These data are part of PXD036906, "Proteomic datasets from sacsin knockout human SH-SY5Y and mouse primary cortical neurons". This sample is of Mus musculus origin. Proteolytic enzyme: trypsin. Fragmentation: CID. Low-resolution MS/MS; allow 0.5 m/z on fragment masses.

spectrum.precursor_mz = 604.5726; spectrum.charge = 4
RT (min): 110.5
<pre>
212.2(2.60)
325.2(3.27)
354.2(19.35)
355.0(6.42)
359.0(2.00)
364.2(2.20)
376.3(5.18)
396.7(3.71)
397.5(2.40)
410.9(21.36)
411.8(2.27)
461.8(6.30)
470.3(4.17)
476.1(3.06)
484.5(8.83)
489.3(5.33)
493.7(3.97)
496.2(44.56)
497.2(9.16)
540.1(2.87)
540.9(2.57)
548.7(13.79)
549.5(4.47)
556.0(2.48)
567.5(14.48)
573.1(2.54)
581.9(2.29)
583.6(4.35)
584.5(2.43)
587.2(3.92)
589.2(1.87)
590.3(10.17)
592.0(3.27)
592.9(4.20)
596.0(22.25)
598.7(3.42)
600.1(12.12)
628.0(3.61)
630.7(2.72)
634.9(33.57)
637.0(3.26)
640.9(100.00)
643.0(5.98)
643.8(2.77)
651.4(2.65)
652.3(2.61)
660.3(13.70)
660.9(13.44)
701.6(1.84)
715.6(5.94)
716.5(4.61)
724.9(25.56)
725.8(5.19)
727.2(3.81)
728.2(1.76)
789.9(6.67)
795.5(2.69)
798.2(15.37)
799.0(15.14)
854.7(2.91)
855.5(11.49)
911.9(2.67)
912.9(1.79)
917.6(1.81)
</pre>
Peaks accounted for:
376.3  y1 +K[TMT6plex]
489.3  y2 +L
590.3  y3 +T
567.5  y7(2+)
660.3  y8(2+) +W
724.9  y9(2+) +E
798.2  y10(2+) +F
640.9  y13(3+) +PNL
496.2  b2 +[TMT6plex]-EH
354.2  b4(2+) +PN
410.9  b5(2+) +L
484.5  b6(2+) +F
548.7  b7(2+) +E
795.5  b10(2+) +WFC[Carbamidomethyl]
634.9  y13-18(3+)
600.1  precursor-18(4+)
497.2  b2 13C
Rank 1: [TMT6plex]-EHPNLFEWFC[Carbamidomethyl]VHTLK[TMT6plex]
Estimated probability: 99%
Alternatives: nothing close
Mods: a TMT 6/10/11-plex tag on the N-terminus, carbamidomethylation on C10 and a TMT 6/10/11-plex tag on K15 | Theoretical neutral mass: 2414.2611 Da | Share of listed intensity explained: 63% | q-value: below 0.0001 | Neutral mass: 2414.261 Da